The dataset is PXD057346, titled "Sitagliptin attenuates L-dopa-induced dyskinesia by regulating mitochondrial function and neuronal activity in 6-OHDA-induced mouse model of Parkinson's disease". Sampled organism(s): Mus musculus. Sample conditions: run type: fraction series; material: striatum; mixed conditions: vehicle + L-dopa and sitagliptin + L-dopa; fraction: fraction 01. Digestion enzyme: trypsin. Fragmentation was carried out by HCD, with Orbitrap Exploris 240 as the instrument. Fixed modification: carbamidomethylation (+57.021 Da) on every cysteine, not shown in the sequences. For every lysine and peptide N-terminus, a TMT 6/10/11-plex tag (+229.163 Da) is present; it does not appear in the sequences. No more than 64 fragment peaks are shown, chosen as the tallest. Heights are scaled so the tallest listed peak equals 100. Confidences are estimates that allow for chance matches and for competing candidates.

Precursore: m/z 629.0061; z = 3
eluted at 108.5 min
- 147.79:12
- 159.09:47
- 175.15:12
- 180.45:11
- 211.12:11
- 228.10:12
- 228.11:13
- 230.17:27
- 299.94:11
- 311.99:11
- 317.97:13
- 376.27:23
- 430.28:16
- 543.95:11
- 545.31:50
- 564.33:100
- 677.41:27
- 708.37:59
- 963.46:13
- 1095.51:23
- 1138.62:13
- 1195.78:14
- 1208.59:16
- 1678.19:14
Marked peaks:
ion	m/z
y1+	376.27
y3+	564.33
y4+	677.41
b2+	430.28
b3+	545.31
b4+	708.37
b7+	1095.51
b8+	1208.59
b6-H2O+	963.46
immonium W	159.09
tag ion	230.17
Peptide: SLN[Deamidated]YWSNLLGMK (0.99)
Precursor mass error: -13.6 ppm
Matched intensity: 72%
Backbone bonds with an ion: 7 of 11
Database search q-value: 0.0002
Protein: Glyoxalase domain-containing protein 4 (Glod4, Q9CPV4)
Protein's organism: Mus musculus
Observed mass: 1883.996 Da
Residues the ladder does not order: S1-L2, W5-N7, G10-M11